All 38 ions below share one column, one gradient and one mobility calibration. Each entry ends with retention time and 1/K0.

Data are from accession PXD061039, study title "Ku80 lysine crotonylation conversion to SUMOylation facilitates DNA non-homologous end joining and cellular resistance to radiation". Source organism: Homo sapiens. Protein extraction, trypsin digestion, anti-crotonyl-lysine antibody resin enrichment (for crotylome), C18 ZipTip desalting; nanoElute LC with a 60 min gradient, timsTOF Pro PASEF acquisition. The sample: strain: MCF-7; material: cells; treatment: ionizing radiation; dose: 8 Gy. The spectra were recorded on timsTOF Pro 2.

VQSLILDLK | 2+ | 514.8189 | 45.7 min | 0.843
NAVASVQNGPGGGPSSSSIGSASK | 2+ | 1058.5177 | 15.8 min | 1.177
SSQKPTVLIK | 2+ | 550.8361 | 7.3 min | 0.929
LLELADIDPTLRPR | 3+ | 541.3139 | 56.3 min | 0.886
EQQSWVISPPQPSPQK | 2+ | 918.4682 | 37.3 min | 1.128
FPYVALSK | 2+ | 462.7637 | 34.2 min | 0.824
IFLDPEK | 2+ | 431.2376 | 24.8 min | 0.784
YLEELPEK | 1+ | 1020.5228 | 20.2 min | 1.127
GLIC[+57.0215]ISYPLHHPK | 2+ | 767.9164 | 29.7 min | 1.104
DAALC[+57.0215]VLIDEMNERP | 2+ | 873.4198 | 75.4 min | 1.104
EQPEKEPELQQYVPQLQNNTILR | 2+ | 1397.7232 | 56.8 min | 1.355
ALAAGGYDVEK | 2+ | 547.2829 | 14.0 min | 0.893
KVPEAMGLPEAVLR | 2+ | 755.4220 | 43.5 min | 1.048
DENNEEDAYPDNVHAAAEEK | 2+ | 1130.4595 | 14.1 min | 1.200
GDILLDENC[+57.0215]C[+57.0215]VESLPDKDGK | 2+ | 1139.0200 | 39.3 min | 1.235
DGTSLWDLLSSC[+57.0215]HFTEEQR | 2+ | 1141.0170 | 76.1 min | 1.273
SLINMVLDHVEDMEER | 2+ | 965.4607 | 77.9 min | 1.186
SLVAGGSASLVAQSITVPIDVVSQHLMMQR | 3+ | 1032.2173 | 84.5 min | 1.278
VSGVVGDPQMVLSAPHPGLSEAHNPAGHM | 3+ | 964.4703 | 45.1 min | 1.099
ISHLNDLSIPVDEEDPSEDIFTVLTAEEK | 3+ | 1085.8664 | 80.4 min | 1.080
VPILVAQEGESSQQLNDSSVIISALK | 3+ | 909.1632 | 73.6 min | 1.138
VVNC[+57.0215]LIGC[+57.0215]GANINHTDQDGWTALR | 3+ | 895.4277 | 48.4 min | 0.987
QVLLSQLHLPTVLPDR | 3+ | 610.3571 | 66.6 min | 0.849
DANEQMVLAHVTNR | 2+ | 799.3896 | 26.8 min | 1.081
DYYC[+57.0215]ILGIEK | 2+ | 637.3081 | 52.4 min | 0.958
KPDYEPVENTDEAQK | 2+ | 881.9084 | 7.6 min | 1.070
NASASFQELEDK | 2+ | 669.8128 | 21.4 min | 0.953
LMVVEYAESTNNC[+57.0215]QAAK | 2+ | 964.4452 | 31.7 min | 1.133
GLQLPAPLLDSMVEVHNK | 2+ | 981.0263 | 69.1 min | 1.247
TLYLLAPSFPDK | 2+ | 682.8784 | 61.1 min | 0.982
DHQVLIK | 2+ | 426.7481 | 5.8 min | 0.794
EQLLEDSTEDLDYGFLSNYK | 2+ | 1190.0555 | 72.4 min | 1.300
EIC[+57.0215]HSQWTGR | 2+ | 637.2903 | 6.7 min | 0.942
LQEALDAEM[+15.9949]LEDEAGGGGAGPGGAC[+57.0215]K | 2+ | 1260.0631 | 40.5 min | 1.285
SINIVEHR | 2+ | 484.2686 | 7.3 min | 0.825
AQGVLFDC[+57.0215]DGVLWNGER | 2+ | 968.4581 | 61.9 min | 1.152
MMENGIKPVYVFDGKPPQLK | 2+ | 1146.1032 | 45.4 min | 1.268
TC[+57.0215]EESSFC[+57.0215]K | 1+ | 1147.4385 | 5.8 min | 1.176